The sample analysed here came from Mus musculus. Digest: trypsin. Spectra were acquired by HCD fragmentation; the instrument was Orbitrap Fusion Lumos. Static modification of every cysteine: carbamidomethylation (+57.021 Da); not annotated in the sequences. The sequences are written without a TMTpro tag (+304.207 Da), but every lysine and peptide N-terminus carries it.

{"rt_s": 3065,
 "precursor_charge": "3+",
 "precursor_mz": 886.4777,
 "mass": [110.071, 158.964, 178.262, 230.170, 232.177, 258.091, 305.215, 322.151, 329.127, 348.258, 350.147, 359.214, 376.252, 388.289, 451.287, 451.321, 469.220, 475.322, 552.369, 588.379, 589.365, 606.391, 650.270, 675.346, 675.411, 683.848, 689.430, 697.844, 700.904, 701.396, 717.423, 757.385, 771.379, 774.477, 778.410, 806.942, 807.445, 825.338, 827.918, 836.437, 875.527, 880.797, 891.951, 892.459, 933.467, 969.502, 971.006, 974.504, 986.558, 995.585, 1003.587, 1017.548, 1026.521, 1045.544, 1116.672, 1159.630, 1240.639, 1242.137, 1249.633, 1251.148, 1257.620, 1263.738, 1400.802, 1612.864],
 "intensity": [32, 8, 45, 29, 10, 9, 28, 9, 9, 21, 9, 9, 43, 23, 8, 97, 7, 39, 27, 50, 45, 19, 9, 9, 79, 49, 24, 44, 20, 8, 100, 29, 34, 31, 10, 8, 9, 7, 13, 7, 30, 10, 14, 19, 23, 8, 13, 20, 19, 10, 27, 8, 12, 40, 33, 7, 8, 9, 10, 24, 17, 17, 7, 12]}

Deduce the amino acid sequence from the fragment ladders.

The precursor has m/z 886.4777 and charge 3+, which gives a neutral mass of 2656.411 Da.

y series (read from the C-terminus; start 19.018, water plus a proton):
y1 451.321: +432.303 = K(+304.21)
y2 588.379: +137.058 = H
y3 675.411: +87.032 = S
y4 774.477: +99.066 = V
y5 875.527: +101.050 = T
y6 1003.587: +128.060 = Q
y7 1116.672: +113.085 = L/I
y8 1263.738: +147.066 = F
y9 1400.802: +137.064 = H
From the final y ion to the whole peptide (MH+): 1256.62 = an unassigned stretch

Beginning at a proton (1.007), read the b ions from the N-terminus:
b1 376.252: +375.245 = A with the terminal +304.21
b2 475.322: +99.070 = V
b3 589.365: +114.043 = N
b4 717.423: +128.058 = Q
b6 974.504: +257.081 = maybe C(+57.02) + P; order not shown
b7 1045.544: +71.040 = A
b9 1257.620: +212.076 = maybe D + P; order not shown

These singly charged ions give only part of the sequence: AVNQ[257.081]A[212.076]HFLQTVSHK. Read L as L or I.

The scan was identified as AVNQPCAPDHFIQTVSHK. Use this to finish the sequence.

PC(+57.02) weighs 257.083, for the gap of 257.081.
PD weighs 212.080, for the gap of 212.076.
Its calculated mass is 2656.404 Da, and the precursor gives 2656.411.

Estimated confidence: 0.99
Fragment matches: y1 +K 451.321, y2 +H 588.379, y3 +S 675.411, y4 +V 774.477, y5 +T 875.527, y6 +Q 1003.587, y7 +I 1116.672, y8 +F 1263.738, y9 +H 1400.802, y9^2 700.904, y11^2 +PD 806.942, y14^2 +PCA 971.006, b1 +A 376.252, b2 +V 475.322, b3 +N 589.365, b4 +Q 717.423, b6 +PC 974.504, b7 +A 1045.544, b9 +PD 1257.620, b10^2 +H 697.844, b11^2 +F 771.379, b12^2 +I 827.918, b13^2 +Q 891.951, y6-17 986.558, b14-18^2 933.467, b16-18^2 1026.521, a1 348.258, a4 689.430, a7 1017.548, precursor-17^3 880.797, internal PC 258.091, internal PCA 329.127, internal PDH 350.147, imm(H) 110.071, cleaved tag 305.215, y11^2 M+1 807.445, b13^2 M+1 892.459